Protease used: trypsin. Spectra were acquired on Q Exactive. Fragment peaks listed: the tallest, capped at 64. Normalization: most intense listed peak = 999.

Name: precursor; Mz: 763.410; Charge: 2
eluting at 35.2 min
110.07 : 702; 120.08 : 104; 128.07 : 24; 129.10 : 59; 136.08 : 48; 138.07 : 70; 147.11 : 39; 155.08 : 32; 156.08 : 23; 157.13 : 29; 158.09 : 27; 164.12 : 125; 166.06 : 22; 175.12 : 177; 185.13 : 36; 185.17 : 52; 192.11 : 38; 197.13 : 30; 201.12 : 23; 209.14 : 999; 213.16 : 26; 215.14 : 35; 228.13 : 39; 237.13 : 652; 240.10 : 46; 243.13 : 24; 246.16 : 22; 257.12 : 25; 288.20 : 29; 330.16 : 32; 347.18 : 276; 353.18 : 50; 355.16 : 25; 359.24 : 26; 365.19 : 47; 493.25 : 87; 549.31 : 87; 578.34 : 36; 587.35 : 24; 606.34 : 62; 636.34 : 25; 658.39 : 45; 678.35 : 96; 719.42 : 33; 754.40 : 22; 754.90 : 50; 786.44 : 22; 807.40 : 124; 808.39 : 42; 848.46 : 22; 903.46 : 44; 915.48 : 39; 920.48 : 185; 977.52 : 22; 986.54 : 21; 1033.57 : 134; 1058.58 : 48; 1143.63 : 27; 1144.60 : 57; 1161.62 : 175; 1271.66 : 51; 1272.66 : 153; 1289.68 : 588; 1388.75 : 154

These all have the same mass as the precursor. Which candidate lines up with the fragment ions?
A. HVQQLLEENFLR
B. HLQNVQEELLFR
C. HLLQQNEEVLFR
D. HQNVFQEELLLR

Selected: A, HVQQLLEENFLR.

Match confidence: 0.99
Fragment ions:
- a2+, 209.14
- immonium H, 110.07
- b2+, 237.13
- y10+, 1289.68
- b3-H2O+, 347.18
- y7+, 920.48
- y1+, 175.12
- y9+, 1161.62
- y11+, 1388.75
- y10-NH3+, 1272.66
- y8+, 1033.57
- y6+, 807.40
- immonium F, 120.08
- y5+, 678.35
- b4+, 493.25
- y4+, 549.31
- b5+, 606.34
- y9-NH3+, 1144.60
- y10-H2O+, 1271.66
- parent-NH3++, 754.90
- b3+, 365.19
- y7-NH3+, 903.46
- int. VQ, 228.13
- a5+, 578.34
- int. LE-CO, 215.14
- b6+, 719.42
- y2+, 288.20
- y9-H2O+, 1143.63
- y1-NH3+, 158.09
- int. QQ, 257.12
- y10-H2O++, 636.34
- int. LE, 243.13
- parent-H2O++, 754.40
- b7+, 848.46
- b8+, 977.52